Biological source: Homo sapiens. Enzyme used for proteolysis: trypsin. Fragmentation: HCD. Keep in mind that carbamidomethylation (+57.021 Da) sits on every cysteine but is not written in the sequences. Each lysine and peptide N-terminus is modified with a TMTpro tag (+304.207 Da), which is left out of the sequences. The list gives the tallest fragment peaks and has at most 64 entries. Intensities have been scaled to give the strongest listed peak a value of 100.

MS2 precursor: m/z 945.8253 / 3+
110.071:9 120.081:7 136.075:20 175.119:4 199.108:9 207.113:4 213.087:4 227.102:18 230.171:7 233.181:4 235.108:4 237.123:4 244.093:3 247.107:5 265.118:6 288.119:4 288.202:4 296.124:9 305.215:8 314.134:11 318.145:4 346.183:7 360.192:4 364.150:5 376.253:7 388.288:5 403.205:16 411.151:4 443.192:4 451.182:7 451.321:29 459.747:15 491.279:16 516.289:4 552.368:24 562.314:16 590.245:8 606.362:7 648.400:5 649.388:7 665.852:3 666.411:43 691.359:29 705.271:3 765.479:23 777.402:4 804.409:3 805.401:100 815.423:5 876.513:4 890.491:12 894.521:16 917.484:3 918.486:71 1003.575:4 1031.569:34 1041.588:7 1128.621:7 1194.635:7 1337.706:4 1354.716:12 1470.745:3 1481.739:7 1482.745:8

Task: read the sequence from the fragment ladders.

The precursor ion (m/z 945.8253, charge 3+) has a neutral mass of 2834.454 Da.

y series from the C-terminal end, starting value H2O + H+ (19.018):
y1 451.321: +432.303 = K(+304.21)
y2 552.368: +101.047 = T
y3 666.411: +114.043 = N
y4 765.479: +99.068 = V
y5 894.521: +129.042 = E
y6 1041.588: +147.067 = F
y7 1128.621: +87.033 = S
y9 1354.716: +226.095 = a gap consistent with E + P
Final y -> MH+: 1480.75 = a gap (residues unknown)

b series (read from the N-terminus; start 1.007, a proton):
b1 376.253: +375.246 = A with the terminal +304.21
b2 491.279: +115.026 = D
b3 562.314: +71.035 = A
b4 691.359: +129.045 = E
b5 805.401: +114.042 = N
b6 918.486: +113.085 = L/I
b7 1031.569: +113.083 = L/I
b8 1194.635: +163.066 = Y
b 1481.739: +287.104 = a gap (residues unknown)

Partial sequence: ADAENLLY[gap 287.104][gap 226.095]SFEVNTK. Read L as L or I.

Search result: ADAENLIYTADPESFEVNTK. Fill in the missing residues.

287.104: TAD, 287.112 by calculation
226.095: PE, 226.095 by calculation
Whole peptide: calculated 2834.447 Da, measured 2834.454.

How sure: 99%
Annotation: 451.321 (y1), 552.368 (y2), 666.411 (y3), 765.479 (y4), 894.521 (y5), 1041.588 (y6), 1128.621 (y7), 1354.716 (y9), 376.253 (b1), 491.279 (b2), 562.314 (b3), 691.359 (b4), 805.401 (b5), 918.486 (b6), 1031.569 (b7), 1194.635 (b8), 1481.739 (b11), 648.400 (y3-H2O), 649.388 (y3-NH3), 876.513 (y5-H2O), 777.402 (a5), 890.491 (a6), 1003.575 (a7), 199.108 (PE-CO internal), 207.113 (SF-CO internal), 213.087 (DP internal), 227.102 (PE internal), 235.108 (SF internal), 237.123 (YT-CO internal), 244.093 (EN internal), 247.107 (YT-H2O internal), 265.118 (YT internal), 288.119 (TAD internal), 296.124 (PES-H2O internal), 314.134 (PES internal), 364.150 (ESF internal), 451.182 (YTAD internal), 590.245 (PESFE internal), 120.081 (imm(F)), 136.075 (imm(Y)), 305.215 (intact tag), 1482.745 (b11 isotope)